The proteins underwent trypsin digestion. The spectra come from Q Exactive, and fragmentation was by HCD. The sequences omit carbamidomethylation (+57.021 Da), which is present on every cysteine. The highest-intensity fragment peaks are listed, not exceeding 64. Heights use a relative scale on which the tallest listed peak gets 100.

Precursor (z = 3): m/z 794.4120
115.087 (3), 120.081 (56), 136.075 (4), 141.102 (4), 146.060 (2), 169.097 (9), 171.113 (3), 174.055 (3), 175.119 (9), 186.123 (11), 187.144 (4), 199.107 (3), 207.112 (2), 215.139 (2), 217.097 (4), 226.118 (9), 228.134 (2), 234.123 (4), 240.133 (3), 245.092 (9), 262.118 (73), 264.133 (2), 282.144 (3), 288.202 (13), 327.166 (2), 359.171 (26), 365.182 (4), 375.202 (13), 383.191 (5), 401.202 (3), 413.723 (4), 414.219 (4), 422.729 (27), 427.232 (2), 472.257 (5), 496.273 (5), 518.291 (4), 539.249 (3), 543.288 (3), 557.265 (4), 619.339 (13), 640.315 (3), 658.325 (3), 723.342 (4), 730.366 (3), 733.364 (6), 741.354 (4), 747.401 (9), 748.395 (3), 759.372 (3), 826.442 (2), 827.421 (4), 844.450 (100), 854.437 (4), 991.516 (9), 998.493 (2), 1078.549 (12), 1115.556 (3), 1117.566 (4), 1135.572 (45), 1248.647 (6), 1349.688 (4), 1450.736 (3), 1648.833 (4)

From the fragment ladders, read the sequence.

The uncharged mass of the precursor at m/z 794.4120 (3+) is 2380.214 Da.

Starting from water plus a proton (19.018), the y series reads from the C-terminus:
y1 175.119: +156.101 = R
y2 288.202: +113.083 = L/I
y4 518.291: +230.089 = a gap that may be E + T, or M + V (this step gives no order)
y5 619.339: +101.048 = T
y6 747.401: +128.062 = Q
y7 844.450: +97.049 = P
y8 991.516: +147.066 = F
y9 1078.549: +87.033 = S
y10 1135.572: +57.023 = G
y11 1248.647: +113.075 = L/I
y13 1450.736: +202.089 = a gap that may be A + M, or T + T (this step gives no order)
From the last y ion to the intact peptide (MH+): 930.49 = a stretch of undetermined residues

b ladder, starting at 1.007 for a proton, read from the N-terminus:
b2 262.118: +261.111 = a gap that may be F + N (this step gives no order)
b3 375.202: +113.084 = L/I
b4 472.257: +97.055 = P
b5 543.288: +71.031 = A
b6 733.364: +190.076 = W(+3.99)

Joining the ladders at b 733.364 and y 1450.736: 198.13 = tentatively V + V

Reading, N- to C-terminus: [261.111 Da]LPAW[Trp->Kynurenin][198.13 Da][202.089 Da]LGSFPQT[230.089 Da]LR (unresolved stretches are given as masses). Any L could be I.

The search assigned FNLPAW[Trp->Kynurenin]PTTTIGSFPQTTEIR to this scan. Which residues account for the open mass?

FN weighs 261.111, for the gap of 261.111.
PT weighs 198.100, for the gap of 198.13.
TT weighs 202.095, for the gap of 202.089.
TE weighs 230.090, for the gap of 230.089.
Whole peptide: calculated 2380.206 Da, measured 2380.214.

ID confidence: 90%
Labelled peaks: y1 +R at 175.119; y2 +I at 288.202; y4 +TE at 518.291; y5 +T at 619.339; y6 +Q at 747.401; y7 +P at 844.450; y7²⁺ at 422.729; y8 +F at 991.516; y9 +S at 1078.549; y10 +G at 1135.572; y11 +I at 1248.647; y13 +TT at 1450.736; y20²⁺ at 1117.566; b2 +FN at 262.118; b3 +L at 375.202; b4 +P at 472.257; b5 +A at 543.288; b6 +W[Trp->Kynurenin] at 733.364; y6-NH3 at 730.366; y7-H2O at 826.442; y7-NH3 at 827.421; y7-H2O²⁺ at 413.723; y7-NH3²⁺ at 414.219; b2-NH3 at 245.092; b10-H2O at 1115.556; a2 at 234.123; internal-PA-CO at 141.102; internal-PA at 169.097; internal-IG at 171.113; internal-TI-CO at 187.144; internal-PT at 199.107; internal-TI at 215.139; internal-PQ at 226.118; internal-NL at 228.134; internal-PQT at 327.166; internal-PAW[Trp->Kynurenin] at 359.171; internal-PTTT at 401.202; imm F at 120.081